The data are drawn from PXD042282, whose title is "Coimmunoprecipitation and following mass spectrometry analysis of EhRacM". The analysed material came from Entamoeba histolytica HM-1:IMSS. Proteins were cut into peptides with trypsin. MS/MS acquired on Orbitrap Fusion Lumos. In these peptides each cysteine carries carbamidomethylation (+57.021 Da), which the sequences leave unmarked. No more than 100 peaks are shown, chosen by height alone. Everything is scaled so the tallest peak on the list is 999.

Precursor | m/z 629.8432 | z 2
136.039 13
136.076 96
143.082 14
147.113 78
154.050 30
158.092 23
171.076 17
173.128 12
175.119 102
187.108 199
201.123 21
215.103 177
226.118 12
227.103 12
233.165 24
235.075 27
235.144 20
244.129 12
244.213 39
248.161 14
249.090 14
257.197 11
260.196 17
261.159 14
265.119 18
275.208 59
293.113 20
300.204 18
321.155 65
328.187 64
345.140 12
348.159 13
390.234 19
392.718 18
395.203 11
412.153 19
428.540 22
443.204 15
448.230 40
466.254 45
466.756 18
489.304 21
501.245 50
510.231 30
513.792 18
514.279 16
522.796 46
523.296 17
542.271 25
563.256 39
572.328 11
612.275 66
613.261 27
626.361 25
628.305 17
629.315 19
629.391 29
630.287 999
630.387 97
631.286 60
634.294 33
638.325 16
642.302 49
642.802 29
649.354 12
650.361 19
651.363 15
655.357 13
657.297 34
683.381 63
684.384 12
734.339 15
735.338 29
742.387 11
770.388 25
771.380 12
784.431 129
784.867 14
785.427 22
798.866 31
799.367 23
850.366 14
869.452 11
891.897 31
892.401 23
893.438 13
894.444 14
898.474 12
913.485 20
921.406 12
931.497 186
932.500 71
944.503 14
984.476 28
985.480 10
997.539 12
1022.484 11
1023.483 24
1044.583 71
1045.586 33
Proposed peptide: DVIFTGHVDKK (prob. 99%)
Precursor mass error: +0.1 ppm
Explained intensity: 37%
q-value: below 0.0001
Measured neutral mass: 1257.672 Da
Marked peaks:
147.113: y1
275.208: y2
390.234: y3
489.304: y4
626.361: y5
683.381: y6
784.431: y7
392.718: y7++
931.497: y8
466.254: y8++
1044.583: y9
522.796: y9++
572.328: y10++
215.103: b2
328.187: b3
770.388: b7
869.452: b8
984.476: b9
257.197: y2-H2O
913.485: y8-H2O
513.792: y9-H2O++
514.279: y9-NH3++
187.108: a2
742.387: a7
233.165: internal IF-CO
244.129: internal DK
261.159: internal IF
395.203: internal TGHV
443.204: internal FTGH
466.756: y8++ 13C
523.296: y9++ 13C
684.384: y6 13C
785.427: y7 13C
932.500: y8 13C
985.480: b9 13C
1045.586: y9 13C